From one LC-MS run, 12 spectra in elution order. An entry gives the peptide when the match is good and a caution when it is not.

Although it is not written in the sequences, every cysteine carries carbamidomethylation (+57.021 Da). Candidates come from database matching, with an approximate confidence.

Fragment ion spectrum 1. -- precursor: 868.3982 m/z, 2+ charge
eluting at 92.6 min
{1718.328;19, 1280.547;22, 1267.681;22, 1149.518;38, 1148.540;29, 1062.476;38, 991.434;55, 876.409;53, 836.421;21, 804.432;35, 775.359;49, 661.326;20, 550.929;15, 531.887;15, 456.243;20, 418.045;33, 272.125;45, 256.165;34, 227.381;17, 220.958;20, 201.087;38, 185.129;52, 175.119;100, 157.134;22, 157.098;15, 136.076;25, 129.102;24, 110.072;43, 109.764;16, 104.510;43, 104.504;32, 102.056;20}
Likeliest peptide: LAAEAMSAN(deam)TPESTGER [firm, 99%]
Bond coverage: 9 of 16
Precursor neutral mass: 1734.782 Da
Annotation: 102.056 imm. E, 157.134 a2, 175.119 y1, 185.129 b2, 201.087 internal-AE, 256.165 b3, 272.125 internal-AAE, 456.243 b5, 775.359 y7, 876.409 y8, 991.434 y9, 1062.476 y10, 1149.518 y11, 1280.547 y12

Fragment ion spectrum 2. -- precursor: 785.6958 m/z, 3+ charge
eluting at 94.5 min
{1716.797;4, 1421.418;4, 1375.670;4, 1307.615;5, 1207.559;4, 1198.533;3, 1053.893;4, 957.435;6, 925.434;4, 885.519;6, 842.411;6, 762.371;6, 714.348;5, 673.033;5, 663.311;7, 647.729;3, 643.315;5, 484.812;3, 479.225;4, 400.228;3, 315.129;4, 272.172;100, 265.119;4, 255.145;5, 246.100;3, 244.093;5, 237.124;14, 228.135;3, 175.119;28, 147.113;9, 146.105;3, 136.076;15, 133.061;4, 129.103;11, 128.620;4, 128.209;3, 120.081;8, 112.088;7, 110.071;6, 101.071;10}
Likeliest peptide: RKDQDAQDQADGTYVFEDPR via the M+1 peak [firm, 99%]
Bond coverage: 11 of 19
Precursor neutral mass: 2354.066 Da (M+1 peak)
Annotation: 101.071 imm. Q, 112.088 imm. R-NH3, 120.081 imm. F, 136.076 imm. Y, 175.119 y1, 237.124 internal-TY-CO, 244.093 internal-DQ, 255.145 y2-NH3, 265.119 internal-TY, 272.172 y2, 315.129 internal-QDA, 400.228 b3, 479.225 b8++, 643.315 b5, 663.311 y5, 714.348 b6, 762.371 y6, 842.411 b7, 925.434 y7, 957.435 b8, 1198.533 y10

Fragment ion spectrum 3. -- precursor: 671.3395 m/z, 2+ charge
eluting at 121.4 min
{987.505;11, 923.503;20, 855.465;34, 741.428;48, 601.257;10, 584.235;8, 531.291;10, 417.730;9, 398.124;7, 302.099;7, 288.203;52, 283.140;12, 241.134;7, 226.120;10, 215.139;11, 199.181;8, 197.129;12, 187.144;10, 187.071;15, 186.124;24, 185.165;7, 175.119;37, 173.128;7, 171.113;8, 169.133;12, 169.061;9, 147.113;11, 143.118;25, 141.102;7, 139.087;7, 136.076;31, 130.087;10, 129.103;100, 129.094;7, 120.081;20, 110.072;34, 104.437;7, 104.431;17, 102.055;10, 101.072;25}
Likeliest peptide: (fo)-SADGKNPLQDLR [good, 85%]
Bond coverage: 7 of 11
Precursor neutral mass: 1340.664 Da
Annotation: 101.072 imm. Q, 169.061 b2-H2O, 175.119 y1, 187.071 b2, 288.203 y2, 302.099 b3, 531.291 y4, 584.235 b6-NH3, 601.257 b6, 741.428 y6, 855.465 y7

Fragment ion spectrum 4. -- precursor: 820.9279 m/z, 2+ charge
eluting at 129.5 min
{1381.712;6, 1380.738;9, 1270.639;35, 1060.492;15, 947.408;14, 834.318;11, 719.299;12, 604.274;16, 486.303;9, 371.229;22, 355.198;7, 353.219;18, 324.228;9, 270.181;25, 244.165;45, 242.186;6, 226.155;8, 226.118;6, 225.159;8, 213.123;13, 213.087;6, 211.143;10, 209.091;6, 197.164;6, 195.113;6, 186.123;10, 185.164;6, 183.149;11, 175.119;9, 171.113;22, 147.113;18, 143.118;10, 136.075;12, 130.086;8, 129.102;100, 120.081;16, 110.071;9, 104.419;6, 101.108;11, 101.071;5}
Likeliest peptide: KLEPILIDDGCE(me)PK [fair, 75%]; or KLEPILIDD(me)GCEPK [speculative, 5%]
Localization is not certain.
Precursor neutral mass: 1639.841 Da
Annotation under the best match: 101.108 a1, 129.102 y1-H2O, 130.086 y1-NH3, 147.113 y1, 183.149 internal-PI-CO, 211.143 internal-PI, 225.159 b2-NH3, 226.155 y2-H2O, 242.186 b2, 244.165 y2, 324.228 internal-PIL, 353.219 b3-H2O, 371.229 b3, 604.274 y5, 719.299 y6, 834.318 y7, 947.408 y8, 1060.492 y9, 1270.639 y11

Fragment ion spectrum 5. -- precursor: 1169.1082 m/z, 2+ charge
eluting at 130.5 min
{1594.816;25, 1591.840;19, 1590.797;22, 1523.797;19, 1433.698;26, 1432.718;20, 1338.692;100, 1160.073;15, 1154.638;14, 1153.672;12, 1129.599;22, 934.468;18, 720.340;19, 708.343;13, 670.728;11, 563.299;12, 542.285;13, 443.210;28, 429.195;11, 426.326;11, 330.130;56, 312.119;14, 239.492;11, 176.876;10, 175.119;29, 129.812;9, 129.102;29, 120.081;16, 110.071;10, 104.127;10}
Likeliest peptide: EAEIVAEAGKPGHITIATNMAGR via the M+1 peak [good, 90%]
Bond coverage: 8 of 22
Precursor neutral mass: 2336.202 Da (M+1 peak)
Annotation: 110.071 imm. H, 175.119 y1, 312.119 b3-H2O, 330.130 b3, 443.210 b4, 542.285 b5, 720.340 y7, 934.468 y9, 1160.073 precursor-NH3++, 1338.692 y13, 1523.797 y15

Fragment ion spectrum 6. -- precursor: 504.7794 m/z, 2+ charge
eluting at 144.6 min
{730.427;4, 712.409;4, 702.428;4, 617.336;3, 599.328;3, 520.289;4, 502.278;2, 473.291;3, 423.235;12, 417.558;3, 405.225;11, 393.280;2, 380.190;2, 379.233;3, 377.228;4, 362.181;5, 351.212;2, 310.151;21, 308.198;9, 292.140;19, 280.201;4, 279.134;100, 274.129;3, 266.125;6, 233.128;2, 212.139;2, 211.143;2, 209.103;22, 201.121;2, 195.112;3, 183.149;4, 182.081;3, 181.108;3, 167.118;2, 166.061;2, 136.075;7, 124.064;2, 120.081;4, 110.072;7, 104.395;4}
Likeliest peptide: AHTLPPLPY [firm, 99%]
Bond coverage: 7 of 8
Precursor neutral mass: 1007.544 Da
Peptide ends: one end was not made by the enzyme
Annotation: 110.072 imm. H, 136.075 imm. Y, 167.118 internal-PP-CO, 181.108 a2, 182.081 y1, 183.149 internal-LP-CO, 195.112 internal-PP, 209.103 b2, 211.143 internal-LP, 279.134 y2, 292.140 b3-H2O, 308.198 internal-LPP, 310.151 b3, 405.225 b4-H2O, 423.235 b4, 502.278 b5-H2O, 520.289 b5, 599.328 b6-H2O, 617.336 b6, 702.428 a7, 712.409 b7-H2O, 730.427 b7

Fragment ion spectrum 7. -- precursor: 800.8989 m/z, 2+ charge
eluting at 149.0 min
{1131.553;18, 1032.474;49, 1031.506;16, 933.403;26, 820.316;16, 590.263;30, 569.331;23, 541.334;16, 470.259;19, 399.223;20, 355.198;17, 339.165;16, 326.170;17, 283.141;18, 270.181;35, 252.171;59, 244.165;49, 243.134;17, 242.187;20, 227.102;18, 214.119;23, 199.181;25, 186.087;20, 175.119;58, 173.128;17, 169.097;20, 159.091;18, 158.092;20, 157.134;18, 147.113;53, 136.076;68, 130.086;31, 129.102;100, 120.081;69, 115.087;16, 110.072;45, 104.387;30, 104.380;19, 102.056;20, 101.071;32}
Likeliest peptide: (fo)-KLEAVVIDDGCEPK [fair, 70%]
Precursor neutral mass: 1599.783 Da
Annotation: 102.056 imm. E, 129.102 a1, 130.086 y1-NH3, 147.113 y1, 227.102 internal-EP, 242.187 a2, 243.134 internal-LE, 244.165 y2, 252.171 b2-H2O, 270.181 b2, 355.198 y3-H2O, 399.223 b3, 470.259 b4, 541.334 a5, 569.331 b5, 590.263 y5, 820.316 y7, 933.403 y8, 1032.474 y9, 1131.553 y10

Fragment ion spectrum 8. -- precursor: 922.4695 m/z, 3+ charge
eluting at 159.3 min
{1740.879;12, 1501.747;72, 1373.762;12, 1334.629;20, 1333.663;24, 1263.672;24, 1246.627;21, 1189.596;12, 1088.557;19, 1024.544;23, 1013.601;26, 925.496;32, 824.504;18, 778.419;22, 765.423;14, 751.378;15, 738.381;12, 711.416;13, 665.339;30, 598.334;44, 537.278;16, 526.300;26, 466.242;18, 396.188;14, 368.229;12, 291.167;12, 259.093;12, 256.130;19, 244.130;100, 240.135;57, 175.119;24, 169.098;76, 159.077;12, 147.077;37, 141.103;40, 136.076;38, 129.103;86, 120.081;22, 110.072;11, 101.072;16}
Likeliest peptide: SAKPAAPAASATPAAPASGTYFLQAGAYR via the M+1 peak [firm, 99%]
Bond coverage: 15 of 28
Precursor neutral mass: 2764.387 Da (M+1 peak)
Annotation: 101.072 imm. Q, 120.081 imm. F, 136.076 imm. Y, 141.103 internal-PA-CO, 159.077 b2, 169.098 internal-PA, 175.119 y1, 240.135 internal-PAA, 256.130 internal-PAS, 368.229 internal-AKPA, 466.242 y4, 526.300 b6, 537.278 y5, 665.339 y6, 751.378 y14++, 765.423 b9, 778.419 y7, 925.496 y8, 1024.544 b12, 1088.557 y9, 1189.596 y10, 1246.627 y11, 1263.672 b15, 1333.663 y12, 1501.747 y14, 1740.879 y17

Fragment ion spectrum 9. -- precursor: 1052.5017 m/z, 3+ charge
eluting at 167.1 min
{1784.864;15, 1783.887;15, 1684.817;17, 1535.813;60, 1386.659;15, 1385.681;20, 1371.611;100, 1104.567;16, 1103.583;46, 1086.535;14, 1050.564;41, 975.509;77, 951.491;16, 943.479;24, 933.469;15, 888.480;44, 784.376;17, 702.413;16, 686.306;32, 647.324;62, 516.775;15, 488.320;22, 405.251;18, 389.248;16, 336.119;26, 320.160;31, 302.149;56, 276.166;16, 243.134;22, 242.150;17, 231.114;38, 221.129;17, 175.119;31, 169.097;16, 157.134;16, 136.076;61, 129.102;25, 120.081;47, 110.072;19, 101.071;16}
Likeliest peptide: RLVYSSSASVYGDAVEVPMTEEHPFNNR via the M+1 peak [good, 90%]
Bond coverage: 8 of 27
Precursor neutral mass: 3154.483 Da (M+1 peak)
Annotation: 110.072 imm. H, 120.081 imm. F, 136.076 imm. Y, 175.119 y1, 320.160 internal-VYG, 336.119 internal-YGD, 516.775 b10-H2O++, 647.324 y5, 686.306 y11++, 784.376 y6, 933.469 b9-H2O, 951.491 b9, 1050.564 b10, 1371.611 y11, 1385.681 b13, 1684.817 b16, 1783.887 b17

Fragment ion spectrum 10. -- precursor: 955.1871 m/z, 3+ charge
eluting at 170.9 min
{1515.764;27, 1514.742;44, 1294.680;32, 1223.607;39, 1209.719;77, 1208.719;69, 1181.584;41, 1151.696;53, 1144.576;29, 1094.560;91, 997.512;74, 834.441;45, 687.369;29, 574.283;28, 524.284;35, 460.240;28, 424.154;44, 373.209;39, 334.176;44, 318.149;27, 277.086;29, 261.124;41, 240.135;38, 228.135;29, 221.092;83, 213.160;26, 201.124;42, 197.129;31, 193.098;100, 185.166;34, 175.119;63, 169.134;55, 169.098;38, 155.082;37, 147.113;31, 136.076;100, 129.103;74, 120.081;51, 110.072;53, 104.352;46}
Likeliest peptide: LVAYAHAGVDPEIM(ox)GIGPVPATQAALKR via the M+2 peak [good, 90%]
Bond coverage: 7 of 27
Precursor neutral mass: 2862.539 Da (M+2 peak)
Annotation: 110.072 imm. H, 136.076 imm. Y, 175.119 y1, 185.166 a2, 213.160 b2, 228.135 internal-AGV, 318.149 internal-IM(ox)G, 334.176 internal-VAY, 997.512 b10, 1094.560 b11, 1151.696 y11, 1208.719 y12, 1209.719 y12 13C, 1223.607 b12

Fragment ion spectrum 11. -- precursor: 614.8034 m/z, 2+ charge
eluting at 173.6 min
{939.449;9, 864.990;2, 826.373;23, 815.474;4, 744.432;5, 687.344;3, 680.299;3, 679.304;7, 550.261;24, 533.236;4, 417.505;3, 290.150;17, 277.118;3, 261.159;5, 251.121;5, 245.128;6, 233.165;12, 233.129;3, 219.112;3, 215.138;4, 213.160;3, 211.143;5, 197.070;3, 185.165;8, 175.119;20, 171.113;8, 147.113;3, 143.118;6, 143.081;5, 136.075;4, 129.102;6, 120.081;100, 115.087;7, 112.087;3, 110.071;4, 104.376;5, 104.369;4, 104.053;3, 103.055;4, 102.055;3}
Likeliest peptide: AAFLFEPYDR [firm, 99%]
Bond coverage: 6 of 9
Precursor neutral mass: 1227.592 Da
Peptide ends: one end was not made by the enzyme
Annotation: 102.055 imm. E, 112.087 imm. R-NH3, 115.087 a2, 120.081 imm. F, 136.075 imm. Y, 143.081 b2, 175.119 y1, 219.112 internal-AF, 233.165 internal-FL-CO, 261.159 internal-FL, 277.118 internal-FE, 290.150 b3, 533.236 y4-NH3, 550.261 y4, 679.304 y5, 826.373 y6

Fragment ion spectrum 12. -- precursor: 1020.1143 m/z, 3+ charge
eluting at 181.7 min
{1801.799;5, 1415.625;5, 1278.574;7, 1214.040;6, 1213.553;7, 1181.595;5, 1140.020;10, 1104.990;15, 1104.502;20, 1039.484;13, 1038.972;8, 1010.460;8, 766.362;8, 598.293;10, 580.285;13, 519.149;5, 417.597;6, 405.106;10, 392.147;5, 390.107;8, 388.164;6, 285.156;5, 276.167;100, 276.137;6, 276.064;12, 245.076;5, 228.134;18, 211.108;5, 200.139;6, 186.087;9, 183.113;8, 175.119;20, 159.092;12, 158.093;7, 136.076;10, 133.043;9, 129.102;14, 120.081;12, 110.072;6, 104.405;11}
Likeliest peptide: LNCDEFAMGSGNENSAYGPVRNPWDTR via the M+1 peak [good, 90%]
Bond coverage: 9 of 26
Precursor neutral mass: 3057.321 Da (M+1 peak)
Annotation: 120.081 imm. F, 133.043 imm. C(cam), 136.076 imm. Y, 158.093 y1-NH3, 159.092 imm. W, 175.119 y1, 200.139 a2, 211.108 b2-NH3, 228.134 b2, 245.076 internal-DE, 276.064 internal-CD, 276.167 y2, 388.164 b3, 390.107 internal-NCD, 392.147 internal-DEF, 405.106 internal-CDE, 519.149 internal-NCDE, 1010.460 y18++, 1038.972 y19++, 1104.502 y20++, 1140.020 y21++, 1213.553 y22++, 1415.625 y25++

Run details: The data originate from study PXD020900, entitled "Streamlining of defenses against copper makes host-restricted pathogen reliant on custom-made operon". Sample from Bordetella bronchiseptica. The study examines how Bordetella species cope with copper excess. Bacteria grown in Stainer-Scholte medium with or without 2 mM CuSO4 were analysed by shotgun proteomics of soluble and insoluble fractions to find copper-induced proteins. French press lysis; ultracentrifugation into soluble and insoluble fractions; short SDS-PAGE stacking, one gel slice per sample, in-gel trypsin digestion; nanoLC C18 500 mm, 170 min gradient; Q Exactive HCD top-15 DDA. Sample details: material: cells; medium: Stainer-Scholte medium. Digest: trypsin. Measured on Q Exactive.